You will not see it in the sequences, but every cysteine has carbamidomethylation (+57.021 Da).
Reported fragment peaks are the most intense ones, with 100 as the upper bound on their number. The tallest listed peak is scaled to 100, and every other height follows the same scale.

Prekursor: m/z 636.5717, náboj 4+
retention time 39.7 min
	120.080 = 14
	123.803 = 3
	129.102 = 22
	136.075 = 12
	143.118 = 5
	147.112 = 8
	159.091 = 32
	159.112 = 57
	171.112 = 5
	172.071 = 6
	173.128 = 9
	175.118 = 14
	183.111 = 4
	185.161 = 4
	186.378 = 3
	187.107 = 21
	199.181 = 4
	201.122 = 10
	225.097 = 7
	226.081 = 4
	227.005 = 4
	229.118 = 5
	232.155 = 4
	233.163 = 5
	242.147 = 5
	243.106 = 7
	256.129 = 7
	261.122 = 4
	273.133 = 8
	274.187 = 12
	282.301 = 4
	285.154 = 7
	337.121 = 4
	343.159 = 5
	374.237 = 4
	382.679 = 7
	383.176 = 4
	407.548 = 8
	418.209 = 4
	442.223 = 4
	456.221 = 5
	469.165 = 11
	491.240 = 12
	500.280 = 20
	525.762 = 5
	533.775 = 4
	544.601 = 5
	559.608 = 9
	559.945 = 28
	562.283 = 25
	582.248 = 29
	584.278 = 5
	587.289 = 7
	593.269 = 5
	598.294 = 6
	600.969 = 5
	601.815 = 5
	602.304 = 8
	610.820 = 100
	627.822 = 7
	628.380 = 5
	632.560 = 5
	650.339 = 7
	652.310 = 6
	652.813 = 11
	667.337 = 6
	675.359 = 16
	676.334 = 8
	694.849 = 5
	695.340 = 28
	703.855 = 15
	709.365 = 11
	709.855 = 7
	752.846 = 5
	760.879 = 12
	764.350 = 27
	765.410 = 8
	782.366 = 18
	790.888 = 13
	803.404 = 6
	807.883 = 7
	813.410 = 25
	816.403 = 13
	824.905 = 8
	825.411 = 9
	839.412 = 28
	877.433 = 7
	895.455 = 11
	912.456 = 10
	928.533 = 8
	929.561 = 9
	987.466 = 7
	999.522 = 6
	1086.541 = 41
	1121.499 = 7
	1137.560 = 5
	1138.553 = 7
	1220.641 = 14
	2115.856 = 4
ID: HSEDLLSLQNWPGTAEHKPEVR
Certainty: firm
Chemical formula: C111H171N33O36 | Monoisotopic mass: 2542.2564 Da | Matched intensity: 48% | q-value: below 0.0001 | Protein: Protein kinase domain-containing protein (gakh-1, Q20483) | Location: 476-497 | Measured neutral mass: 2542.258 Da | Order taken from the database: H1-S2, E3-D4, T14-H17, P19-E20
Peak annotations:
mz,ion
159.091,immonium W
175.118,y1
225.097,b2
226.081,b4-H2O^2
256.129,internal-PGT
274.187,y2
382.679,b7-H2O^2
407.548,y11^3
469.165,b4
500.280,y4
533.775,y9^2
562.283,y10^2
582.248,b5
593.269,internal-PGTAEH
601.815,y11-H2O^2
602.304,y11-NH3^2
610.820,y11^2
628.380,y5
667.337,a6
694.849,y12-H2O^2
695.340,b6
703.855,y12^2
760.879,y13^2
764.350,b7-H2O
782.366,b7
816.403,b15-H2O^2
824.905,y14^2
825.411,y14^2 M+1
877.433,b8-H2O
895.455,b8
1086.541,y19-H2O^2
1137.560,b10
1138.553,b10 M+1
1220.641,y11

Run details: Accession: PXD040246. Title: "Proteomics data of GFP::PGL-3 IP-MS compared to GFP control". Sample: Caenorhabditis elegans. Digestion enzyme: trypsin. Data were collected with HCD fragmentation on Orbitrap Exploris 480.